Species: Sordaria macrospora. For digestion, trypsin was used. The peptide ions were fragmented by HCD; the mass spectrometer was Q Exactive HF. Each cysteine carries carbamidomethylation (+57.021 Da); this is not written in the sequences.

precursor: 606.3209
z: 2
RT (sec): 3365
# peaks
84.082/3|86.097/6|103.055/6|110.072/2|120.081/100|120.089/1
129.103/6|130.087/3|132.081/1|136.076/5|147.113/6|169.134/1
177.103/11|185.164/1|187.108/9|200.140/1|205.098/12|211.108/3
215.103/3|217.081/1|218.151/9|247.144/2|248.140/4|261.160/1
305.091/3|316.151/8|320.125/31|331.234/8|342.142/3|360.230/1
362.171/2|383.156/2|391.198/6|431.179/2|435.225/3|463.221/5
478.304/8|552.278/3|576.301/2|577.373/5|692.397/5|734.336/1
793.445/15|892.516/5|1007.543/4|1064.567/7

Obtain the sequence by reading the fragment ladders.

From precursor m/z 606.3209 and charge 2+, the neutral mass comes to 1210.627 Da.

Starting from water plus a proton (19.018), the y series reads from the C-terminus:
y1 147.113: +128.095 = K
y2 218.151: +71.038 = A
y3 331.234: +113.083 = L/I
y4 478.304: +147.070 = F
y5 577.373: +99.069 = V
y6 692.397: +115.024 = D
y7 793.445: +101.048 = T
y8 892.516: +99.071 = V
y9 1007.543: +115.027 = D
y10 1064.567: +57.024 = G
Last y ion to MH+: 147.07 = F

Reading from the N-terminal end, the b series starts at a proton (1.007):
b2 205.098: +204.091 = possibly F + G
b3 320.125: +115.027 = D
b(n) 734.336: +414.211 = a gap (residues unknown)

The spectrum is assigned to FGDVTDVFLAK, calculated mass 1210.623 Da. Note that the steps do not separate L from I.

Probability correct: 0.99
Fragment assignments:
84.082,immonium K-NH3
86.097,immonium L/I
120.081,immonium F
129.103,y1-H2O
130.087,y1-NH3
147.113,y1
177.103,a2
187.108,internal DV-CO
200.140,y2-H2O
205.098,b2
215.103,internal DV
217.081,internal TD
218.151,y2
247.144,internal VF
261.160,internal FL
316.151,internal DVT
320.125,b3
331.234,y3
360.230,internal VFL
362.171,internal DVF
431.179,internal DVTD
463.221,internal TDVF
478.304,y4
577.373,y5
692.397,y6
734.336,b7
793.445,y7
892.516,y8
1007.543,y9
1064.567,y10